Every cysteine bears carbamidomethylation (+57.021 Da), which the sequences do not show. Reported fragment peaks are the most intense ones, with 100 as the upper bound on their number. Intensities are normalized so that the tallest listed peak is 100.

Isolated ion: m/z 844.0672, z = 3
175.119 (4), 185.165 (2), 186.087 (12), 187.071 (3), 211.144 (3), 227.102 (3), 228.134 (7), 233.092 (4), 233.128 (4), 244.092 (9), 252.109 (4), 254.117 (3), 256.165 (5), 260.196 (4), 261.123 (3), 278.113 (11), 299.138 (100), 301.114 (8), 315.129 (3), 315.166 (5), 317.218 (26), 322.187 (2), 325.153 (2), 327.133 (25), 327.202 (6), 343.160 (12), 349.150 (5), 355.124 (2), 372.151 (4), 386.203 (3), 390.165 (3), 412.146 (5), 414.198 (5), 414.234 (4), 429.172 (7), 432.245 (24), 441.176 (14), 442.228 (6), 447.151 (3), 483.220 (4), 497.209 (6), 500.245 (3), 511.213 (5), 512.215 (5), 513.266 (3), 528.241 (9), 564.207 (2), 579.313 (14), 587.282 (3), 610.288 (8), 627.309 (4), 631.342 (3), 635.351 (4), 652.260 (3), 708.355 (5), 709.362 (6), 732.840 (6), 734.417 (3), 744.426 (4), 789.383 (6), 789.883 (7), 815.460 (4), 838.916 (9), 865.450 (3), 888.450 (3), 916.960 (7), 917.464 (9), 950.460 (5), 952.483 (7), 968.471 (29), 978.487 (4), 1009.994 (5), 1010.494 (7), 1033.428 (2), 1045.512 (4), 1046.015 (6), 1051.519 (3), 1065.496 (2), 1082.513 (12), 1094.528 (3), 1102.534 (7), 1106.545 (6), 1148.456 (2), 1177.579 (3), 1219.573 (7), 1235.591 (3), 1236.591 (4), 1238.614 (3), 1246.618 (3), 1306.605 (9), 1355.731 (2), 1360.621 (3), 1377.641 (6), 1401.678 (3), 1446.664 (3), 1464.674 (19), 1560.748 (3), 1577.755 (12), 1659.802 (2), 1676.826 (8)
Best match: YYNADAGVVISASHNPYEFN(+0.98)GIK
Estimated confidence: almost certain, 99%
Elemental formula: C115H164N28O37
Calculated mass: 2529.1812 Da
Precursor mass error: -0.6 ppm
Explained intensity: 76%
Cleavages seen: 19 of 22
Organism: Acetivibrio thermocellus
Neutral mass: 2529.180 Da
Fragment annotation: internal NA = 186.087 | internal AD = 187.071 | internal AGV = 228.134 | internal PY-CO = 233.128 | internal DAG = 244.092 | internal HN = 252.109 | internal GVV = 256.165 | y2 = 260.196 | internal PY = 261.123 | internal YN = 278.113 | a2 = 299.138 | internal NAD = 301.114 | internal ADAG = 315.129 | y3 = 317.218 | b2 = 327.133 | internal AGVV = 327.202 | internal DAGV = 343.160 | internal YNA = 349.150 | internal NADA = 372.151 | internal PYE = 390.165 | y4-H2O = 414.234 | y4 = 432.245 | b3 = 441.176 | b4 = 512.215 | y5 = 579.313 | y10²⁺ = 610.288 | internal PYEFN(+0.98) = 652.260 | y6 = 708.355 | y13²⁺ = 732.840 | y14²⁺ = 789.383 | y14²⁺ 13C = 789.883 | y15²⁺ = 838.916 | y16²⁺ = 888.450 | y17²⁺ = 916.960 | y17²⁺ 13C = 917.464 | y8-H2O = 950.460 | y18²⁺ = 952.483 | y8 = 968.471 | y19²⁺ = 1009.994 | y19²⁺ 13C = 1010.494 | y20²⁺ = 1045.512 | y20²⁺ 13C = 1046.015 | y9-NH3 = 1065.496 | y9 = 1082.513 | y21²⁺ = 1102.534 | y10 = 1219.573 | y11 = 1306.605 | y12-NH3 = 1360.621 | y12 = 1377.641 | y13-H2O = 1446.664 | y13 = 1464.674 | y14 = 1577.755 | y15 = 1676.826

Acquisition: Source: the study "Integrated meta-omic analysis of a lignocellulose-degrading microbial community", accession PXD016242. Sample conditions: organism: SEM1b microbial consortium (Ruminiclostridium thermocellum, Coprothermobacter proteolyticus, Methanothermobacter thermautotrophicus and others); material: cells from culture; medium: spruce cellulose medium; time: 18 h. The proteins were cleaved with trypsin. The fragmentation method was HCD, and the measurements were made on Q Exactive.